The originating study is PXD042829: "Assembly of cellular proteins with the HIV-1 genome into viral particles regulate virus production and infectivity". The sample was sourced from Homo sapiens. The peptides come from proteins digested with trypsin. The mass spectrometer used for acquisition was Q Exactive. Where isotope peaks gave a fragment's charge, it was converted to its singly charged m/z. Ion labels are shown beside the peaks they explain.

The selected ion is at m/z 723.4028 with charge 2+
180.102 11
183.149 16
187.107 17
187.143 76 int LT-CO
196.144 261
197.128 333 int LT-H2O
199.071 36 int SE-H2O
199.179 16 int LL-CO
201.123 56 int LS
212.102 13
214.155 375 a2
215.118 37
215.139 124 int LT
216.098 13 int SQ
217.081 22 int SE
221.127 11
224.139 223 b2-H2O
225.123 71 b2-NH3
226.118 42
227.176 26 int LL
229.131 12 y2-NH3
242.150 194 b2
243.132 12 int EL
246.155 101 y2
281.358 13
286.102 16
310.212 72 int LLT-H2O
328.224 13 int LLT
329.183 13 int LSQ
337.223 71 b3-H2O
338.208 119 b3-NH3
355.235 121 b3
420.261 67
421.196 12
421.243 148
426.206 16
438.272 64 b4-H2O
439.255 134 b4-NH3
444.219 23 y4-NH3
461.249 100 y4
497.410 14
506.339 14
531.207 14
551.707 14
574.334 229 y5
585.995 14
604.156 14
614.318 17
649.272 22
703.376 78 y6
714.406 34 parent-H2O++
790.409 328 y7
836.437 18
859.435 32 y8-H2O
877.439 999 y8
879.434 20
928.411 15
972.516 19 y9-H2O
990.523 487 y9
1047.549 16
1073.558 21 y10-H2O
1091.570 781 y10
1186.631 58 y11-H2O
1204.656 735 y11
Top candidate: QLLTLSSELSQAR - 99%
Formula: C61H108N18O22
Monoisotopic mass: 1444.7886 Da
Precursor error: +1.7 ppm
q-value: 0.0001
Organism: Homo sapiens
Precursor neutral mass: 1444.791 Da